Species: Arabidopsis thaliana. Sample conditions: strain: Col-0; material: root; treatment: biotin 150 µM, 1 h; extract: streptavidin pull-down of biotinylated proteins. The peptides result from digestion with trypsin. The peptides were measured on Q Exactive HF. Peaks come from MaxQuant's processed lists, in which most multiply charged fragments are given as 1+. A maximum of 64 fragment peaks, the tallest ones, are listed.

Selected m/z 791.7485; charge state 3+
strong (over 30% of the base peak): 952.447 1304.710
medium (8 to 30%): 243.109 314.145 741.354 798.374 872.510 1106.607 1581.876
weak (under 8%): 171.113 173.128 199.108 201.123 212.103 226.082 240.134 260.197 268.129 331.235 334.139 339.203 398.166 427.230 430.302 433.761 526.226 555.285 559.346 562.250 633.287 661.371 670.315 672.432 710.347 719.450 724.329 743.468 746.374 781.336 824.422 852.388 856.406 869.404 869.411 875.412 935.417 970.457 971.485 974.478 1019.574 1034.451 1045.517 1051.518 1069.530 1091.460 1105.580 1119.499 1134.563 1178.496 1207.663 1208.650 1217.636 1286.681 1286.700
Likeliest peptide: NQALQDAGATVPTSFEALEVAIK (confidence 99%)
Calculated monoisotopic mass: 2372.2224 Da
Explained intensity: 71%
Cleavages seen: 20 of 22
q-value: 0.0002
Residues whose order the peaks leave open: N1-Q2, I22-K23
Fragment annotation: internal VA = 171.11, internal TV-CO = 173.13, internal PT = 199.11, internal TV = 201.12, b2-NH3 = 226.08, b2 = 243.11, y2 = 260.20, b3 = 314.15, y3 = 331.24, b4 = 427.23, y4 = 430.30, b5 = 555.29, y5 = 559.35, internal PTSFE = 562.25, internal PTSFEA = 633.29, b6 = 670.32, y6 = 672.43, b7-NH3 = 724.33, b7 = 741.35, y7 = 743.47, b8 = 798.37, b9-NH3 = 852.39, b9 = 869.41, y8 = 872.51, b10-H2O = 952.45, b10 = 970.46, y9 = 1019.57, b11-H2O = 1051.52, b11 = 1069.53, y10 = 1106.61, y11 = 1207.66, y12-H2O = 1286.70, y12 = 1304.71